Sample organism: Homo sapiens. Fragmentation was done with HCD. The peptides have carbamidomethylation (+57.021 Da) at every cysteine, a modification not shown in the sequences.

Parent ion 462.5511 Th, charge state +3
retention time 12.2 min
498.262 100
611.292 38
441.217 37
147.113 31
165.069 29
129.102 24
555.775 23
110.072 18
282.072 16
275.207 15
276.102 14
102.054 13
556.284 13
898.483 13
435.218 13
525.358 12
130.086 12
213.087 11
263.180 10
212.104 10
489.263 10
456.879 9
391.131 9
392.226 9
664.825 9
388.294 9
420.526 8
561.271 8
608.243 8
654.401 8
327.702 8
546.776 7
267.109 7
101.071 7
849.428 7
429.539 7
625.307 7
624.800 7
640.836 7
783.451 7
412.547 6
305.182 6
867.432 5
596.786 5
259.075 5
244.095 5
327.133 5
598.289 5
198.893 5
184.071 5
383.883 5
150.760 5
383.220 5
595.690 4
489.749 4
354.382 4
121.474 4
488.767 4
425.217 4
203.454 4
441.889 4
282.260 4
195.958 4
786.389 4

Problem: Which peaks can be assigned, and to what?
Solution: 147.113 y1, 275.207 y2, 388.294 y3, 525.358 y4, 263.180 y4++, 654.401 y5, 327.702 y5++, 783.451 y6, 392.226 y6++, 898.483 y7, 498.262 y8++, 555.775 y9++, 276.102 b2, 391.131 b3, 129.102 y1-H2O, 130.086 y1-NH3, 383.220 y6-H2O++, 441.217 y7-NH3++, 489.263 y8-H2O++, 489.749 y8-NH3++, 546.776 y9-H2O++, 611.292 y10-NH3++, 212.104 b2-CH4SO, 259.075 b2-NH3, 327.133 b3-CH4SO, 456.879 p-NH3+++, 213.087 int. DP, 244.095 int. QD, 267.109 int. EH, 101.071 Imm-Q, 102.054 Imm-E, 110.072 Imm-H

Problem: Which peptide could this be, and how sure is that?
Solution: M[Oxidation]QDPDEEHLKK, very strong

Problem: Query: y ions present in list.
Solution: y1, y2, y3, y4, y5, y6, y7, y8 and y9.